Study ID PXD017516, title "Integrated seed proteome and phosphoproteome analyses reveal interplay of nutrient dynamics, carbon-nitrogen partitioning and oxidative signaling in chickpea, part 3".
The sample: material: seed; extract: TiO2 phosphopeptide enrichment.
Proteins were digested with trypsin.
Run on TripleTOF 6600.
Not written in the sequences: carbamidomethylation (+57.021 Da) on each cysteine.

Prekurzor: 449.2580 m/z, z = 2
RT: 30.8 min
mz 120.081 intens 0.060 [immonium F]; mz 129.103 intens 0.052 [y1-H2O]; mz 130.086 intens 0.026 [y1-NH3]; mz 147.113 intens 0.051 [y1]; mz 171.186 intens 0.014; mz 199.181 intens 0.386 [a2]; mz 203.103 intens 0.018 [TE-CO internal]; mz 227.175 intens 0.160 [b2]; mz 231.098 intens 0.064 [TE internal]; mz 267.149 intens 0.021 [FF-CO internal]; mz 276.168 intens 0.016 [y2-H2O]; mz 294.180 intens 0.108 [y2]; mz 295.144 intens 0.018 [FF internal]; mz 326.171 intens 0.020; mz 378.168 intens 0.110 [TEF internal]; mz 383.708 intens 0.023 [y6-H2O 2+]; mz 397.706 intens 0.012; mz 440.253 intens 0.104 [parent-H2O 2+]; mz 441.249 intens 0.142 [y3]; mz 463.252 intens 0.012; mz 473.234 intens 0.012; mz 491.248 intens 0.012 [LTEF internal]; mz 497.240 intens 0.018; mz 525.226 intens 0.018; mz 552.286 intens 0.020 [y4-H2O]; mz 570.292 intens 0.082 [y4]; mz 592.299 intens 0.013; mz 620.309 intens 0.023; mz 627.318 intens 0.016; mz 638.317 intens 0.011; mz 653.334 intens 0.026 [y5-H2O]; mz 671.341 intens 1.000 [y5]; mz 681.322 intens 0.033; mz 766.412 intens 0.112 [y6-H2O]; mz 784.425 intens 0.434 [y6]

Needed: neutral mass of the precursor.
Neutral mass = 2 × (m/z − 1.00728) = 896.501 Da.

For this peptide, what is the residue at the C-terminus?
K (lysine).

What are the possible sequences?
ILTEFFK (confidence 99%)